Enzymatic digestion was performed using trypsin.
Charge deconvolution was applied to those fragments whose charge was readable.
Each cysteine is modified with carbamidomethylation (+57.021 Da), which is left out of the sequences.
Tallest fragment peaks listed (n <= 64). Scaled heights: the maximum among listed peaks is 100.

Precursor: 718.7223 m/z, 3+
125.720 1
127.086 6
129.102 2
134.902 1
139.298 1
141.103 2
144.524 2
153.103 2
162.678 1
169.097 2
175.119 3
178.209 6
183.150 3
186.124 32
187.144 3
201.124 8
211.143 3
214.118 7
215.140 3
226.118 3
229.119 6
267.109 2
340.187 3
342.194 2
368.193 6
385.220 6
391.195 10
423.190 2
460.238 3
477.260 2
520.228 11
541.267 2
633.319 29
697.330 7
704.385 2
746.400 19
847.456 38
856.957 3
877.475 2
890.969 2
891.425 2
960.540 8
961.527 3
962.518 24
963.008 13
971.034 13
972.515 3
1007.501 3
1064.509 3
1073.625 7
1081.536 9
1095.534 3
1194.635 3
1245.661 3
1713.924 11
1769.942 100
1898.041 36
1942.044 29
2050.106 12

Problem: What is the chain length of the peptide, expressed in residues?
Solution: A total of 19 residues.

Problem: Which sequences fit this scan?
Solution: NVK[Carbamyl]GPVRDGDILTLLESER
Reliability: high

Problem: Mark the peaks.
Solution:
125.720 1 unknown
127.086 6 unknown
129.102 2 unknown
134.902 1 unknown
139.298 1 unknown
141.103 2 unknown
144.524 2 unknown
153.103 2 unknown
162.678 1 unknown
169.097 2 unknown
175.119 3 y1
178.209 6 unknown
183.150 3 unknown
186.124 32 a2
187.144 3 int LT-28
201.124 8 int DI-28
211.143 3 unknown
214.118 7 b2
215.140 3 int LT
226.118 3 unknown
229.119 6 int DI
267.109 2 unknown
340.187 3 unknown
342.194 2 unknown
368.193 6 b3-17
385.220 6 b3
391.195 10 y3
423.190 2 unknown
460.238 3 unknown
477.260 2 unknown
520.228 11 y4
541.267 2 b10^2
633.319 29 y5
697.330 7 unknown
704.385 2 unknown
746.400 19 y6
847.456 38 y7
856.957 3 y15^2
877.475 2 unknown
890.969 2 unknown
891.425 2 unknown
960.540 8 y8
961.527 3 unknown
962.518 24 y17-17^2
963.008 13 unknown
971.034 13 y17^2
972.515 3 unknown
1007.501 3 unknown
1064.509 3 b10-17
1073.625 7 y9
1081.536 9 b10
1095.534 3 unknown
1194.635 3 b11
1245.661 3 y11
1713.924 11 unknown
1769.942 100 y16
1898.041 36 unknown
1942.044 29 unknown
2050.106 12 unknown

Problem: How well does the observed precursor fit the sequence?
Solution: Referenced to the computed m/z of 718.7220, the error is +0.5 ppm.

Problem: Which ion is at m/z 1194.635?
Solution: That peak, m/z 1194.635, is b11: the first 11 residues (NVKGPVRDGDI), charge 1+.

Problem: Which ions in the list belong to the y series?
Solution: y1, y3, y4, y5, y6, y7, y8, y9, y11, y15, y16 and y17.